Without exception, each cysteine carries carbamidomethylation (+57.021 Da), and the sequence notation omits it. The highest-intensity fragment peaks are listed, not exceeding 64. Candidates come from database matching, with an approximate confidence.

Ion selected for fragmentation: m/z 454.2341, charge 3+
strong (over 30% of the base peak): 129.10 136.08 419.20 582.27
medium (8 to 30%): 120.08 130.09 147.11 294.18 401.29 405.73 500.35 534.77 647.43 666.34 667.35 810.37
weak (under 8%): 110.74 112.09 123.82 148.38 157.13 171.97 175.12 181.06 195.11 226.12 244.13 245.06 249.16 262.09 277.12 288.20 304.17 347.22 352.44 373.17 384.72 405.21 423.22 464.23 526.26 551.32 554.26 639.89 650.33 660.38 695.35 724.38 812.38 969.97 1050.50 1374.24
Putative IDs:
1) RFDYIDKEFK (0.99)
Mass error: -1.3 ppm
Intensity explained: 65%
Bonds covered: 8 of 9
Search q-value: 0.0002
Source protein: Male fertility factor kl5 (kl-5, Q5LJN5)
Location: 1615-1624
Protein's organism: Drosophila melanogaster
Precursor neutral mass: 1359.680 Da
Assignments: y1 147.11; y2 294.18; y3 423.22; y4 551.32; y5 666.34; b2 304.17; b3 419.20; b4 582.27; b5 695.35; b6 810.37; y1-H2O 129.10; y1-NH3 130.09; y3-H2O 405.21; DK internal 244.13; EF internal 277.12; DKE internal 373.17; imm R-NH3 112.09; imm F 120.08; imm Y 136.08

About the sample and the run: The sample was sourced from Drosophila melanogaster. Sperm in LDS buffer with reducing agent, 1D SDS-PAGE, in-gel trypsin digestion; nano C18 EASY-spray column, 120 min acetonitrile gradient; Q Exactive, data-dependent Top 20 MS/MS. For digestion, trypsin was used. Instrument of acquisition: Q Exactive.